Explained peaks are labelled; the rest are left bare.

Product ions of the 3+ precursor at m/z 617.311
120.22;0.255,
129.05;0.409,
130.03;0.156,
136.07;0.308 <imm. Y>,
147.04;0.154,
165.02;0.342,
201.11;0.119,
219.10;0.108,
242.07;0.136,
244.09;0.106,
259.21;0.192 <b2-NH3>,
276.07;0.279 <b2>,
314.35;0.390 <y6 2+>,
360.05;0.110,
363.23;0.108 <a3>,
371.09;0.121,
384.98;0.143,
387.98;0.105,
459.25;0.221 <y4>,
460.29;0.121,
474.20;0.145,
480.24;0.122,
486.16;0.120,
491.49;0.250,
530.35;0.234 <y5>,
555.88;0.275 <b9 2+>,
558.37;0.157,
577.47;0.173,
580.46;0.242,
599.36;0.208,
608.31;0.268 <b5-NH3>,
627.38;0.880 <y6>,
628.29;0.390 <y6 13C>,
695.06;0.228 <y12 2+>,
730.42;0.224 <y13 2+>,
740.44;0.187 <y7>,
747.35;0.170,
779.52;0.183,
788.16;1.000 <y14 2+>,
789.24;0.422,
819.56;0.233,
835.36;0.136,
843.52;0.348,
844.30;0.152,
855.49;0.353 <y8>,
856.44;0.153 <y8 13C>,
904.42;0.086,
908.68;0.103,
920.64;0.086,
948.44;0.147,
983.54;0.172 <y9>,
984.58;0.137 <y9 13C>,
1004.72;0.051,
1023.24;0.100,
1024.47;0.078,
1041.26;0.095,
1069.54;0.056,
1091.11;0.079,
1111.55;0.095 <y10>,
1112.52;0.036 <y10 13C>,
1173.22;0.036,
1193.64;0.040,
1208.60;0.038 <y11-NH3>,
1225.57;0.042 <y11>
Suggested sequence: FQDAYNQKDLPAVNAR
P(correct): 0.99
Elemental formula: C81H124N24O26; Matched intensity: 49%; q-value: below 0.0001; Neutral mass: 1848.911 Da; Residues whose order the peaks leave open: F1-Q2, V13-R16

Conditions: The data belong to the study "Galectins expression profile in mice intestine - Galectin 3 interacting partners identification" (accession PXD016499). Organism: Mus musculus. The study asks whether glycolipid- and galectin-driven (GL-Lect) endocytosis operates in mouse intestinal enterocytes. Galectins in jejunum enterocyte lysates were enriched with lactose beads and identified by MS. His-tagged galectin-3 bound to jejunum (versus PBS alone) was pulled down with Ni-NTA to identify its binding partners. Sample details: strain: C57BL/6; material: jejunum enterocytes. enzyme=trypsin. Fragmentation = HCD. Fragment m/z values are accurate only to about 0.5.